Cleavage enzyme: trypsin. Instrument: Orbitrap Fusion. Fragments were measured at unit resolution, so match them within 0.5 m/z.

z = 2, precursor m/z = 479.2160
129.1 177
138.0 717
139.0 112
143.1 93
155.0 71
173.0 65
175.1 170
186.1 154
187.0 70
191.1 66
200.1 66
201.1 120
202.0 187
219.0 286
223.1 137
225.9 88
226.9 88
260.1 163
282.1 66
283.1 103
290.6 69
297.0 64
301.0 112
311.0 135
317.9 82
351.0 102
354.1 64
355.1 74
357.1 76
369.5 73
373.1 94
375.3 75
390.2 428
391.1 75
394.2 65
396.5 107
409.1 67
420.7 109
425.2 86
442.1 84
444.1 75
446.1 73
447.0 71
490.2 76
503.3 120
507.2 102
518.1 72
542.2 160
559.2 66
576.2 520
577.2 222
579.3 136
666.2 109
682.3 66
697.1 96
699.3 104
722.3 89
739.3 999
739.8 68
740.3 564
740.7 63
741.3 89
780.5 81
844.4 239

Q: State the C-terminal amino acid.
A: Arginine, symbol R.

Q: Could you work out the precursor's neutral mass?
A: (m/z − 1.00728) × 2 = 956.417 Da.

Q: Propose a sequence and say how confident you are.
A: AM(ox)YWGTGR
Reliability: 0.99
Not ruled out: none

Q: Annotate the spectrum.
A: y1 at 175.1, a2 at 191.1, b2 at 219.0, a3 at 354.1, y4-NH3 at 373.1, y4 at 390.2, y4 M+1 at 391.1, y5-NH3 at 559.2, y5 at 576.2, y5 M+1 at 577.2, y6-NH3 at 722.3, y6 at 739.3

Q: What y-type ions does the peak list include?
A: y1, y4, y5 and y6.

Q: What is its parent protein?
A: Small ribosomal subunit protein uS9 (rpsI, Q110D5), residues 9 to 16.

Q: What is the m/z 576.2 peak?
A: m/z 576.2 is labelled y5, which refers to the last 5 residues (WGTGR), charge 1+.